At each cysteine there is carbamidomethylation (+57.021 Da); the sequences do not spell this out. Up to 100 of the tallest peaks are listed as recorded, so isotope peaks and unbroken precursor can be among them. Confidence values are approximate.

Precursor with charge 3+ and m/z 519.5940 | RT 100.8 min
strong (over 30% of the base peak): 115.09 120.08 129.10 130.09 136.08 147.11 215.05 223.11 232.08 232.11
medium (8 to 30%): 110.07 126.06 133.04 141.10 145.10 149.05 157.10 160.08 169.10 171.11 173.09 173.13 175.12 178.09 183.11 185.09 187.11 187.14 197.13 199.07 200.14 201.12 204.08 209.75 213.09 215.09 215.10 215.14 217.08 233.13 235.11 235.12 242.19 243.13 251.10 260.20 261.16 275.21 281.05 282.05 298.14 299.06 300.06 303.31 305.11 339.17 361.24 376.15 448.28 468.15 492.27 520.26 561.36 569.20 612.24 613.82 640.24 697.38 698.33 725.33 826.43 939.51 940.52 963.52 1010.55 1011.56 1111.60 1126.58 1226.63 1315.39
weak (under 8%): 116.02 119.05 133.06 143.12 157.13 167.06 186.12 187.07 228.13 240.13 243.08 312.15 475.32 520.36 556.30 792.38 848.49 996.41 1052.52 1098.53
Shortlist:
#1 ACVDTALENLSTLK with a sodium ion in place of a proton (+21.982 Da); the site is not settled	90%
From protein: Fatty acid synthase (Fasn, P19096) | Position in protein: 1221-1234 | Organism: Mus musculus | Neutral mass: 1555.760 Da
Ions assigned: [(129.10, "y1-H2O"), (130.09, "y1-NH3"), (133.04, "imm C(cam)"), (147.11, "y1"), (204.08, "a2"), (232.08, "b2"), (242.19, "y2-H2O"), (260.20, "y2"), (361.24, "y3"), (448.28, "y4"), (556.30, "y10++"), (561.36, "y5"), (613.82, "y11++"), (826.43, "y7"), (939.51, "y8"), (940.52, "y8 isotope"), (996.41, "b9"), (1010.55, "y9"), (1011.56, "y9 isotope"), (1111.60, "y10"), (1226.63, "y11")]

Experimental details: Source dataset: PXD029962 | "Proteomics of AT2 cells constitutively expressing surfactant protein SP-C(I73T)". The origin of the sample is Mus musculus. Experimental condition: strain: C57BL/6J; material: isolated lung alveolar type 2 cells; genotype: Sftpc I73T knock-in with Emc3 deletion in AT2 cells (I73T/CreERT;Emc3 flox/flox). The sample was digested using trypsin. Precursors were fragmented using HCD; instrument: Q Exactive HF.